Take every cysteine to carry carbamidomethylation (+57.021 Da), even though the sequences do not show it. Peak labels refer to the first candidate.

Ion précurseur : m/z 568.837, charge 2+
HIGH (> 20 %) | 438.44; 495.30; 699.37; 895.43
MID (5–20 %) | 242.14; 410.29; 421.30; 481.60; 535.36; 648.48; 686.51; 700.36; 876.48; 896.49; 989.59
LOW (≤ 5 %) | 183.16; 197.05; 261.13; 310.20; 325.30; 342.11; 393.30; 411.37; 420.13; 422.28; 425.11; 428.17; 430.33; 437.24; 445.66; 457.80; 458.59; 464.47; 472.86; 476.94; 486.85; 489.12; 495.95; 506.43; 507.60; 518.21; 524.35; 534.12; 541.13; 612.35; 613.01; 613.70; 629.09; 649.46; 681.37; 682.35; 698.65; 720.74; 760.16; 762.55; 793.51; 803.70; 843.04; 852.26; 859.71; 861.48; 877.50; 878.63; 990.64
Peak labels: 242.14 -> b2, 410.29 -> a4, 421.30 -> b4-NH3, 422.28 -> b4-NH3 M+1, 438.44 -> b4, 495.30 -> b9 2+, 535.36 -> b5, 648.48 -> b6, 649.46 -> b6 M+1, 681.37 -> y6-H2O, 682.35 -> y6-NH3, 699.37 -> y6, 700.36 -> y6 M+1, 762.55 -> b7, 876.48 -> b8, 895.43 -> y8, 896.49 -> y8 M+1, 989.59 -> b9
Suggested sequence: KIPVPLNNLE - 99%
Cleavages seen: 7 of 9 | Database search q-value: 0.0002 | Source protein: Putative proline--tRNA ligase C19C7.06 (prs1, O60155) | Protein positions: 585-594 | Species: Schizosaccharomyces pombe | Order not shown by the fragments: K1-I2, P3-V4

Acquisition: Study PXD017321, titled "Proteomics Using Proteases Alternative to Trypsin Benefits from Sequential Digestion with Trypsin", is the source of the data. Sample origin: Schizosaccharomyces pombe OY26. Experimental condition: strain: oy26; material: whole cell lysate; extract: in-gel digest with GluC. The proteins were cleaved with Glu-C. Spectra were acquired by CID fragmentation; the instrument was LTQ Orbitrap Elite. Expect fragment mass errors of up to 0.5 m/z.